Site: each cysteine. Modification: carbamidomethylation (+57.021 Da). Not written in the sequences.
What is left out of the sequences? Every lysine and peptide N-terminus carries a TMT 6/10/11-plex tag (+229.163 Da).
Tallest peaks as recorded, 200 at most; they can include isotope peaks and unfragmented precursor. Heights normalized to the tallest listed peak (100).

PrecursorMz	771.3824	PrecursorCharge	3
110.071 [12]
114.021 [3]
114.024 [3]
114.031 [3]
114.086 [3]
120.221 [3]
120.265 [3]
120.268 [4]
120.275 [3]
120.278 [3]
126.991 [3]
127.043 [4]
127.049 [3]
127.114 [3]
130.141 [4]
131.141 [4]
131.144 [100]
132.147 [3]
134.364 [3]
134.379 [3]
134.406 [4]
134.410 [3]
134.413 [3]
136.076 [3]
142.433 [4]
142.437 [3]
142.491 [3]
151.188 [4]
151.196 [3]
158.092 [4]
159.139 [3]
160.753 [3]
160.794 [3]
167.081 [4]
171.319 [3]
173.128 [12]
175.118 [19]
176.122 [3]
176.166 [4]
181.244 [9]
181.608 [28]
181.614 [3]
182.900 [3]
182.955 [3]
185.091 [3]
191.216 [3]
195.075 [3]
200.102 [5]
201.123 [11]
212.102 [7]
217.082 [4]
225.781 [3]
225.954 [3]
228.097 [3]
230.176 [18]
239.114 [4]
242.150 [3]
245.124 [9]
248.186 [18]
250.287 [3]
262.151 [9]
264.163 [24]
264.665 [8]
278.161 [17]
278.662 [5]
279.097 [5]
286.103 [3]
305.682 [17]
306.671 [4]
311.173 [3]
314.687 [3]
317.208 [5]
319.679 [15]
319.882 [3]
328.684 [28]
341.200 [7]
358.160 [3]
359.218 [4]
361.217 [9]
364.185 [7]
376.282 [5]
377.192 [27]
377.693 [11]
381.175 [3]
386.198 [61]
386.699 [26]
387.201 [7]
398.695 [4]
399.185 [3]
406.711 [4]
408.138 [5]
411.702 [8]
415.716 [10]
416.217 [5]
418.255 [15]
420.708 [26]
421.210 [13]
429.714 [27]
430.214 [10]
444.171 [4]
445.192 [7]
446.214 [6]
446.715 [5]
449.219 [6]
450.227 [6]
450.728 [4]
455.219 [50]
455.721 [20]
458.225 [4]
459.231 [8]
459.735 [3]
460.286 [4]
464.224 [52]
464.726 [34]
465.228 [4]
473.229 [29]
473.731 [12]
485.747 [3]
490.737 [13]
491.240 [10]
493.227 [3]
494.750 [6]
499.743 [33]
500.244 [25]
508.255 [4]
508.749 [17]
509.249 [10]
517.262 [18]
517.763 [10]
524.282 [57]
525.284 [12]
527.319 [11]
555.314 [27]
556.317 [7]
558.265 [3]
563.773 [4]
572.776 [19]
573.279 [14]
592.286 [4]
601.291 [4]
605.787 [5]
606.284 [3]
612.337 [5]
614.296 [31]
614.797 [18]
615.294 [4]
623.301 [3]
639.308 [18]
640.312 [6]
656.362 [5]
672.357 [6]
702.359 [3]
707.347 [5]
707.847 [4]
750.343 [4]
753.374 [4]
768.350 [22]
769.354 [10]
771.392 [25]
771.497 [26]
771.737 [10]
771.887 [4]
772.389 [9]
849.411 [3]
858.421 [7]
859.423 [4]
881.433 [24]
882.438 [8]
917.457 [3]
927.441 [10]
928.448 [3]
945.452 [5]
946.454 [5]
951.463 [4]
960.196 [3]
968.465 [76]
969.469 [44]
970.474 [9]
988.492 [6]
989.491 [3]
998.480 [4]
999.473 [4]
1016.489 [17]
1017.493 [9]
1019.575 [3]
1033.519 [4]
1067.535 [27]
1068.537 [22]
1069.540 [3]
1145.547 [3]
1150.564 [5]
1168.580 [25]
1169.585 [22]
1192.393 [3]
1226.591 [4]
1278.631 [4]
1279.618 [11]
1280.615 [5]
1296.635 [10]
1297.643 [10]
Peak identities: 131.144: reporter ion, 968.465: y8, 386.198: b5(2+), 524.282: y4, 464.224: b7-H2O(2+), 969.469: y8 iso1, 464.726: b7-H2O(2+) iso1, 499.743: b8-H2O(2+), 614.296: b10-H2O(2+), 473.229: b7(2+), 328.684: b4(2+), 555.314: b3, 377.192: b5-H2O(2+), 1067.535: y9, 429.714: b6(2+), 386.699: b5(2+) iso1, 420.708: b6-H2O(2+), 500.244: b8-H2O(2+) iso1, 1168.580: y10, 881.433: y7, 1068.537: y9 iso1, 1169.585: y10 iso1, 768.350: y6, 175.118: y1, 572.776: b9(2+), 614.797: b10-H2O(2+) iso1, 639.308: y5, 278.161: b3(2+), 1016.489: b8, 508.749: b8(2+), 319.679: b4-H2O(2+), 418.255: b2, 573.279: b9(2+) iso1, 421.210: b6-H2O(2+) iso1, 525.284: y4 iso1, 473.731: b7(2+) iso1, 173.128: int. TV-CO, 110.071: H immonium, 527.319: a3, 1279.618: y11-NH3, 377.693: b5-H2O(2+) iso1, 201.123: int. TV, 1297.643: y11 iso1, 927.441: b7-H2O, 509.249: b8(2+) iso1, 769.354: y6 iso1, 430.214: b6(2+) iso1, 1296.635: y11, 361.217: y3, 970.474: y8 iso2, 1017.493: b8 iso1, 262.151: y2, 245.124: y2-NH3, 882.438: y7 iso1, 445.192: int. SLED, 387.201: b5(2+) iso2, 556.317: b3 iso1, 858.421: b6, 640.312: y5 iso1, 988.492: a8, 946.454: b7 iso1, 707.347: b12-H2O(2+), 317.208: b1, 656.362: b4, 200.102: int. AQ, 1150.564: y10-H2O, 945.452: b7, 1280.615: y11-NH3 iso1, 279.097: int. DY, 278.662: b3(2+) iso1, 416.217: int. QTVS, 130.141: reporter ion, 615.294: b10-H2O(2+) iso2, 859.423: b6 iso1, 158.092: y1-NH3, 563.773: b9-H2O(2+), 998.480: y18(2+), 951.463: y8-NH3, 131.141: reporter ion, 707.847: b12-H2O(2+) iso1, 465.228: b7-H2O(2+) iso2, 239.114: int. TH, 1278.631: y11-H2O, 753.374: b5-H2O, 750.343: y6-H2O, 217.082: int. TD, 928.448: b7-H2O iso1, 623.301: b10(2+), 136.076: Y immonium, 1069.540: y9 iso2, 132.147: reporter ion iso1, 917.457: a7, 989.491: a8 iso1, 358.160: int. LED, 176.122: y1 iso1
Peptide call: STHTDSSAQTVSLEDYVSR, 0.99
Formula: C93[13C]4H155N26[15N]O38; Calculated monoisotopic mass: 2311.1131 Da; Mass error: +5.3 ppm; Bond coverage: 18 of 18; Protein match: Chaperone protein HtpG (htpG, P0A6Z5); Location: 404-422; Observed mass: 2311.125 Da; Residues the ladder does not order: none

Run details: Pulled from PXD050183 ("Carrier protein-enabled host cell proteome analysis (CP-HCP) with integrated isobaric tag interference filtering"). The sample originates from Escherichia coli. Digestion of the proteins employed trypsin. Instrument used: Orbitrap Fusion. Fragmentation used: HCD.